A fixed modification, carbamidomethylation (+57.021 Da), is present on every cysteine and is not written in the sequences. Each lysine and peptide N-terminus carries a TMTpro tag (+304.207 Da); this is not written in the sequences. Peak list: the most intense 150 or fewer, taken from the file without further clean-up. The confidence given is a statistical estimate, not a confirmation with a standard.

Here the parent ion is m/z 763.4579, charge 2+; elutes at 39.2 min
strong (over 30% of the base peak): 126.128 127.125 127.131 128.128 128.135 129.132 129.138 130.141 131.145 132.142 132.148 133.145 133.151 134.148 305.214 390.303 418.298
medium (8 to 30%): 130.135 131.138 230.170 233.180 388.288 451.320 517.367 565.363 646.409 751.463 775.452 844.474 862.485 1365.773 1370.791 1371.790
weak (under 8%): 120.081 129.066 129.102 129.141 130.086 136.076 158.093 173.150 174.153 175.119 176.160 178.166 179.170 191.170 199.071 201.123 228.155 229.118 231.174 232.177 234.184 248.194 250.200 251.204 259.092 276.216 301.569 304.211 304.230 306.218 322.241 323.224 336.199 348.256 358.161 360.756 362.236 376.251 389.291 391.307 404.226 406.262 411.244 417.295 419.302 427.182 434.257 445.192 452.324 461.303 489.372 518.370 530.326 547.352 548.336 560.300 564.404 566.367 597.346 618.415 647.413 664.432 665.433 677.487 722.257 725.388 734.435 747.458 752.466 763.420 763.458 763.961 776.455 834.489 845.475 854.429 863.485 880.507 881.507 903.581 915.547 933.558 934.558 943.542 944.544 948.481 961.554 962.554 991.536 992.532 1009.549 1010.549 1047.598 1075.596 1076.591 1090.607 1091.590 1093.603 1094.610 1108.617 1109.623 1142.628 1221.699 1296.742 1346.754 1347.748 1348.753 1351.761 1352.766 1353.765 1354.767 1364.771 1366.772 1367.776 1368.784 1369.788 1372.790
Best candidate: LVEESVNK
ID confidence: secure
Other possibilities: none
PTMs: only the fixed ones
Error: +0.3 ppm
Intensity explained: 89%
Backbone bonds with an ion: 7 of 7
Residues the ladder does not order: none
Interpreted peaks:
y1	451.320
y2	565.363
y3	664.432
y4	751.463
y5	880.507
y6	1009.549
y7	1108.617
b1	418.298
b2	517.367
b3	646.409
b4	775.452
b5	862.485
b6	961.554
b7	1075.596
y2-H2O	547.352
y2-NH3	548.336
y4-NH3	734.435
y6-H2O	991.536
y7-H2O	1090.607
y7-NH3	1091.590
b5-H2O	844.474
b6-H2O	943.542
a1	390.303
a2	489.372
a3	618.415
a4	747.458
a5	834.489
a6	933.558
a7	1047.598
precursor++	763.458
internal VE-CO	201.123
internal VE	229.118
internal EE	259.092
internal VEE	358.161
internal VEES	445.192
intact tag	305.214
reporter ion	126.128
reporter ion	127.125
reporter ion	127.131
reporter ion	128.128
reporter ion	128.135
reporter ion	129.132
reporter ion	129.138
reporter ion	129.141
reporter ion	130.135
reporter ion	130.141
reporter ion	131.138
reporter ion	131.145
reporter ion	132.142
reporter ion	132.148
reporter ion	133.145
reporter ion	133.151
reporter ion	134.148
intact tag iso1	306.218
a1 iso1	391.307
b1 iso1	419.302
y1 iso1	452.324
b2 iso1	518.370
y2 iso1	566.367
b3 iso1	647.413
y3 iso1	665.433
y4 iso1	752.466
precursor++ iso1	763.961
b4 iso1	776.455
b5-H2O iso1	845.475
b5 iso1	863.485
y5 iso1	881.507
a6 iso1	934.558
b6-H2O iso1	944.544
b6 iso1	962.554
y6-H2O iso1	992.532
y6 iso1	1010.549
b7 iso1	1076.591
y7 iso1	1109.623

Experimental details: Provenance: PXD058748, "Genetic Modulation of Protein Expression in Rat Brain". The biological source of the sample is Rattus norvegicus. Conditions of this sample: material: whole brain. Protein digestion was performed with trypsin. Peptides were fragmented with HCD and the spectra were recorded on Orbitrap Fusion.